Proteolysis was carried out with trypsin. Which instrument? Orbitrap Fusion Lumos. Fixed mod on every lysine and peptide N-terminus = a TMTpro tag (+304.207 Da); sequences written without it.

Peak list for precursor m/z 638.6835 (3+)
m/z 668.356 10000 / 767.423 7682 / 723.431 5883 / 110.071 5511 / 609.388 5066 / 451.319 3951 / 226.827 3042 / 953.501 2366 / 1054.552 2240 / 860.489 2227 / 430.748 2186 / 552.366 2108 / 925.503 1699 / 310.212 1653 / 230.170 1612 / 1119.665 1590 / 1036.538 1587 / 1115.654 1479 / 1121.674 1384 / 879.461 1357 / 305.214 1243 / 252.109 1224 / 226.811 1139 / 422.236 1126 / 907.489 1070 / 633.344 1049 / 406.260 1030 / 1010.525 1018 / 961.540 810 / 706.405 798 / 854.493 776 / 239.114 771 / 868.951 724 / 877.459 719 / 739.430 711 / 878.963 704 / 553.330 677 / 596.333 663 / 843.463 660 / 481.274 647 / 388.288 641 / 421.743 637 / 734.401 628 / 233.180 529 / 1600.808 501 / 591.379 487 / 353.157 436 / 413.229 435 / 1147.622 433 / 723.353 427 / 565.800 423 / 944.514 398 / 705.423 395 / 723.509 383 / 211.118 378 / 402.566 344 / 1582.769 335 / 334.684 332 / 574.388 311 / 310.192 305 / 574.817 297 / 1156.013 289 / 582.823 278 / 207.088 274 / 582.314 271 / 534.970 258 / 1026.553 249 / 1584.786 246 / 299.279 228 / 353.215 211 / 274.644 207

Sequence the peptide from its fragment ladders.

Precursor neutral mass is 1913.029 Da (m/z 638.6835, charge state 3+).

y ions: C-terminus first, starting mass water plus a proton (19.018):
y1 451.319: +432.301 = K(+304.21)
y2 552.366: +101.047 = T
y3 609.388: +57.022 = G
y4 723.431: +114.043 = N
y5 860.489: +137.058 = H
y6 961.540: +101.051 = T
y7 1147.622: +186.082 = W
Remaining mass between the last y ion and MH+: 766.41 = an open gap

b ions: N-terminus first, starting mass one proton (1.007):
b1 406.260: +405.253 = T with the terminal +304.21
b2 553.330: +147.070 = F
b3 668.356: +115.026 = D
b4 767.423: +99.067 = V
b5 953.501: +186.078 = W
b6 1054.552: +101.051 = T

So the match is TFDVWTHNGTK, and its mass works out to 1913.029 Da.

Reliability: secure
Fragment annotation:
110.071  Imm-H
211.118  int TH-CO
239.114  int TH
252.109  int HN
305.214  cleaved tag
353.157  int THN
353.215  y4-H2O²⁺
406.260  b1
421.743  y5-H2O²⁺
422.236  y5-NH3²⁺
430.748  y5²⁺
451.319  y1
481.274  y6²⁺
552.366  y2
553.330  b2
565.800  y7-NH3²⁺
591.379  y3-H2O
609.388  y3
668.356  b3
705.423  y4-H2O
706.405  y4-NH3
723.353  b10-H2O²⁺
723.431  y4
739.430  a4
767.423  b4
843.463  y5-NH3
860.489  y5
925.503  a5
944.514  y6-NH3
953.501  b5
961.540  y6
1026.553  a6
1036.538  b6-H2O
1054.552  b6
1147.622  y7